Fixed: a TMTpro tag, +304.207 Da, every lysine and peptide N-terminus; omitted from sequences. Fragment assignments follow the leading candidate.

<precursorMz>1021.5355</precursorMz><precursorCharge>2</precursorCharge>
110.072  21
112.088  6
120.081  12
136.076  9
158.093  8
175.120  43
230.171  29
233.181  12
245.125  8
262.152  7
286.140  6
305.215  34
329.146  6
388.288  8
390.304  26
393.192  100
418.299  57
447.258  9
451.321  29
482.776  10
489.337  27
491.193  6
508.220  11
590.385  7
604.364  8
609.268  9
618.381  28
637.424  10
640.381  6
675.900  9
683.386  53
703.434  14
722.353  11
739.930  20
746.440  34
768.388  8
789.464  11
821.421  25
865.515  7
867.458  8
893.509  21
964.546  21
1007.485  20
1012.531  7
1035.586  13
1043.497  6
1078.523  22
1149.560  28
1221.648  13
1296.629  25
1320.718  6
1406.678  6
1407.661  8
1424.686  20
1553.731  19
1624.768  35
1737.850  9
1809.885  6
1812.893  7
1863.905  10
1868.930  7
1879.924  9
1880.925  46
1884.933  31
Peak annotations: immonium R-NH3 at 112.088; immonium F at 120.081; y1-NH3 at 158.093; y1 at 175.120; y2-NH3 at 245.125; y2 at 262.152; internal GEV at 286.140; whole tag at 305.215; internal AEQ at 329.146; a1 at 390.304; y3 at 393.192; b1 at 418.299; b2 at 489.337; y4-NH3 at 491.193; y4 at 508.220; a3 at 590.385; y5 at 609.268; b3 at 618.381; y6 at 722.353; b4 at 746.440; y7 at 821.421; a5 at 865.515; b5 at 893.509; b6 at 964.546; y9 at 1007.485; precursor-H2O(2+) at 1012.531; b7 at 1035.586; y10 at 1078.523; y11 at 1149.560; b9 at 1221.648; y12 at 1296.629; b10 at 1320.718; y13-H2O at 1406.678; y13-NH3 at 1407.661; y13 at 1424.686; y14 at 1553.731; y15 at 1624.768
Likeliest peptide: LAEQFAAGEVLTDMSR
ID confidence: near certain
Other possibilities: none
Precursor error: +4.4 ppm
Matched intensity: 65%
Backbone bonds with an ion: 14 of 15
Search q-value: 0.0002
Protein match: Serine/threonine-protein kinase VRK1 (Vrk1, Q80X41)
Location: 19-34
Measured neutral mass: 2041.056 Da
Stretches of unproven order: G8-E9

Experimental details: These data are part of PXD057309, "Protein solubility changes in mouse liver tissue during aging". The sample derives from Mus musculus. Enzyme used for proteolysis: trypsin. Spectra were acquired by HCD fragmentation; the instrument was Orbitrap Exploris 480.